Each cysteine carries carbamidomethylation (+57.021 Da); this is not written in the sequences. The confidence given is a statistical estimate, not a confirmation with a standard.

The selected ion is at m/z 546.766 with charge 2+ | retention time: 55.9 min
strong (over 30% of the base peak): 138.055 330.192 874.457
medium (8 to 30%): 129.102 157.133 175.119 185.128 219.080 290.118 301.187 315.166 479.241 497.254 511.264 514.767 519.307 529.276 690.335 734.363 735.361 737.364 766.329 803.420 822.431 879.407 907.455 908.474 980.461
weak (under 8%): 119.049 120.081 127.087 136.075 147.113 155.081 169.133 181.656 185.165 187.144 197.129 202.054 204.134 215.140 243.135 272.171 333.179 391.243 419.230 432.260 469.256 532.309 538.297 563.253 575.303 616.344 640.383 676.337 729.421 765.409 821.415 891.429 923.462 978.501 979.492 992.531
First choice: AM[Oxidation]ALDELEGK 99%
Elemental formula: C45H77N11O18S
Calculated mass: 1091.5169 Da
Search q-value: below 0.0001
Protein's organism: Mycobacterium tuberculosis
Neutral mass: 1091.517 Da
Order not shown by the fragments: A1-M2, E6-L7
Annotated peaks:
129.102  y1-H2O
147.113  y1
155.081  b2-CH4SO
204.134  y2
219.080  b2
290.118  b3
315.166  y3-H2O
333.179  y3
514.767  precursor-CH4SO++
575.303  y5
690.335  y6
803.420  y7
874.457  y8

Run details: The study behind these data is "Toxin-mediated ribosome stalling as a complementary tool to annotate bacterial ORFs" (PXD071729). The biological material was derived from Mycobacterium tuberculosis H37Rv. The digestion used trypsin. Acquisition instrument: Orbitrap Eclipse.